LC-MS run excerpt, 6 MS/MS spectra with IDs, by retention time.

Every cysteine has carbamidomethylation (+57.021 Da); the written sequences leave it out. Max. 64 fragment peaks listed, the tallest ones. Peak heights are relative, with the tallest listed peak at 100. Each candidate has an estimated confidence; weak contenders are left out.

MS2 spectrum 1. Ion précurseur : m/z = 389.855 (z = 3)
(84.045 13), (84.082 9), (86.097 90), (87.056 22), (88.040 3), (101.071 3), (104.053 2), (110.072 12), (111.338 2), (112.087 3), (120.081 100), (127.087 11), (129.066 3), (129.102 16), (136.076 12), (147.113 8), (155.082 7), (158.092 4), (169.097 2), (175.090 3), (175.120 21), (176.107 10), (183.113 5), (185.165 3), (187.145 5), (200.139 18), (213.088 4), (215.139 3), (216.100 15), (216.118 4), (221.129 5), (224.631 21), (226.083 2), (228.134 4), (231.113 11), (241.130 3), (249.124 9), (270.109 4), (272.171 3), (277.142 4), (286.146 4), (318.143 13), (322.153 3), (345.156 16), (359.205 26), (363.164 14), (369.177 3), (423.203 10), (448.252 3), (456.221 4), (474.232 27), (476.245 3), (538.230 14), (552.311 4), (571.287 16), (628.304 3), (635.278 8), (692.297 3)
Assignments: immonium L/I at 86.097; immonium N at 87.056; immonium D at 88.040; immonium M at 104.053; immonium R-NH3 at 112.087; immonium F at 120.081; GP-CO internal at 127.087; GP internal at 155.082; y1-NH3 at 158.092; y1 at 175.120; NI-CO internal at 200.139; PD internal at 213.088; a2 at 221.129; NI internal at 228.134; b2-H2O at 231.113; b2 at 249.124; GPD internal at 270.109; y5-CH4SO²⁺ at 286.146; y5²⁺ at 318.143; y2 at 322.153; b3-H2O at 345.156; y3-CH4SO at 359.205; b3 at 363.164; y3 at 423.203; a4 at 448.252; y4-CH4SO at 474.232; b4 at 476.245; y4 at 538.230; y6-CH4SO at 628.304; y5 at 635.278; y6 at 692.297
Hits:
1. FTNIGPDTM(ox)R | 99%
Calculated mass: 1166.5390 Da | Taxon: Mus musculus | Order not fixed by the main ion series: F1-T2

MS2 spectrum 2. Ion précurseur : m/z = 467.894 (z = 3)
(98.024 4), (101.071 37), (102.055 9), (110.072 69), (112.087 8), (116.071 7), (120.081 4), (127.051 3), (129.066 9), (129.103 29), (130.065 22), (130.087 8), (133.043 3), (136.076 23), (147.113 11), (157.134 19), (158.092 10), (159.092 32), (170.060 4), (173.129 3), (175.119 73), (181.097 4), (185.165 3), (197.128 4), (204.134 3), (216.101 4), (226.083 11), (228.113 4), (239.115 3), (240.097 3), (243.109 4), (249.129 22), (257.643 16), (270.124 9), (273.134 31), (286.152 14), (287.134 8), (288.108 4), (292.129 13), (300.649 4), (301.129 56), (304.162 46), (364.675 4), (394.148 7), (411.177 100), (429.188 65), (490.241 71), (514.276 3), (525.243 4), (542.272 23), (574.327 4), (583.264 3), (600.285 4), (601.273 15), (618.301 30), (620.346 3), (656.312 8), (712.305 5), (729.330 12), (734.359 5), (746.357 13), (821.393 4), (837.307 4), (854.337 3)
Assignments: immonium Q at 101.071; immonium E at 102.055; immonium H at 110.072; immonium R-NH3 at 112.087; immonium Y at 136.076; y1-NH3 at 158.092; immonium W at 159.092; y1 at 175.119; NQ internal at 243.109; a2 at 273.134; y2-H2O at 286.152; y2-NH3 at 287.134; YQ internal at 292.129; y4-H2O²⁺ at 300.649; b2 at 301.129; y2 at 304.162; y5-H2O²⁺ at 364.675; b3-H2O at 411.177; b3 at 429.188; y3 at 490.241; a4 at 514.276; b4-NH3 at 525.243; b4 at 542.272; y4-H2O at 600.285; y4-NH3 at 601.273; y4 at 618.301; b5 at 656.312; y5-NH3 at 729.330; y5 at 746.357
Hits:
1. HYQINQQWER | 99%
Calculated mass: 1400.6585 Da | Taxon: Mus musculus | Order not fixed by the main ion series: H1-Y2

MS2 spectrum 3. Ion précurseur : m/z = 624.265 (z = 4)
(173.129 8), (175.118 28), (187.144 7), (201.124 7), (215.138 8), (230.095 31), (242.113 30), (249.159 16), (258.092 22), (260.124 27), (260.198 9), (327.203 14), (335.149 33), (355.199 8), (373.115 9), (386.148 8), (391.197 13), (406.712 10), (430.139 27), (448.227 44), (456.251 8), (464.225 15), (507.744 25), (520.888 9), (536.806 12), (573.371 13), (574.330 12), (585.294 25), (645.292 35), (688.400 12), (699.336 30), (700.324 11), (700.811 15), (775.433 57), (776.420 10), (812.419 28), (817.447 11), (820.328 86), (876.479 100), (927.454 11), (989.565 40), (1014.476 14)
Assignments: y1 at 175.118; PC-CO internal at 230.095; PC internal at 258.092; y2 at 335.149; PCD internal at 373.115; PCQ internal at 386.148; b3 at 391.197; y6²⁺ at 406.712; DGPC internal at 430.139; y7²⁺ at 464.225; y8²⁺ at 507.744; y4 at 585.294; y11²⁺ at 645.292; y5 at 699.336; y12-H2O²⁺ at 700.324; y12-NH3²⁺ at 700.811; y6 at 812.419; b7 at 820.328; y7 at 927.454; y8 at 1014.476
Hits:
1. KFDGPCDPCQGSMSDLNHICR | 99%
Calculated mass: 2493.0294 Da | Taxon: Mus musculus | Order not fixed by the main ion series: K1-D3, G4-D7, P8-Q10, G11-M13, H18-I19

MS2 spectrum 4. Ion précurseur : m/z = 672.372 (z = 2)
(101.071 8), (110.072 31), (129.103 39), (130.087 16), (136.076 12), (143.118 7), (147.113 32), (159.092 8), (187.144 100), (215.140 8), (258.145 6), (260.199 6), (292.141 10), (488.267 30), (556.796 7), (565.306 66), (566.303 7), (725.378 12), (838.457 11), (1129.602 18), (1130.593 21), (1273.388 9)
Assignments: immonium H at 110.072; y1-H2O at 129.103; y1-NH3 at 130.087; y1 at 147.113; a2 at 187.144; b2 at 215.140; y9-NH3²⁺ at 556.796; b5 at 565.306; y9 at 1129.602
Hits:
1. LTVHNFDELKK | 90%
Calculated mass: 1342.7245 Da | Taxon: Mus musculus | Order not fixed by the main ion series: L1-T2, V3-N5, F6-K10

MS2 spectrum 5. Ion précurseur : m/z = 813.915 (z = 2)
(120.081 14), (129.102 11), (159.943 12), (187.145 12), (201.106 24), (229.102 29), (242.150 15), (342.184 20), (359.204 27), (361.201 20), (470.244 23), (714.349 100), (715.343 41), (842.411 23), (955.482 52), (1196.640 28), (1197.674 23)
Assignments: PM-CO internal at 201.106; PM internal at 229.102; LQ internal at 242.150; y3-NH3 at 342.184; y3 at 359.204; y4-H2O at 470.244; y6 at 714.349; y7 at 842.411; y10 at 1196.640
Hits:
1. TTPMLQLQPEEPSR | 90%
Calculated mass: 1625.8083 Da | Order not fixed by the main ion series: T1-M4, L5-L7, P9-E11, P12-R14

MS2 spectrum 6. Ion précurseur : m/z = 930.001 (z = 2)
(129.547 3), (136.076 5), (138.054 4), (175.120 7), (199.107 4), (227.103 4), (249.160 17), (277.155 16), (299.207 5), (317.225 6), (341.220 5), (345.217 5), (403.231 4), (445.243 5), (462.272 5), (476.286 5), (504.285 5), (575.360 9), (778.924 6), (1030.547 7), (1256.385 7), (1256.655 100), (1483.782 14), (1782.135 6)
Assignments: immonium Y at 136.076; y1 at 175.120; PE-CO internal at 199.107; PE internal at 227.103; a2 at 249.160; b2 at 277.155; y3 at 403.231; y9 at 1030.547; b12 at 1256.655; y14 at 1483.782
Hits:
1. LYVGGLPEEQVATVLDR | 90%
Calculated mass: 1857.9836 Da | Taxon: Mus musculus | Order not fixed by the main ion series: L1-Y2, G4-E8, E9-A12, T13-V14, L15-D16

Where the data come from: The sample originates from Mus musculus. Conditions of this sample: strain: GAN-KP gastric cancer cells; material: extracellular vesicles from conditioned medium. The digest was prepared with trypsin. The mass spectrometer was Q Exactive.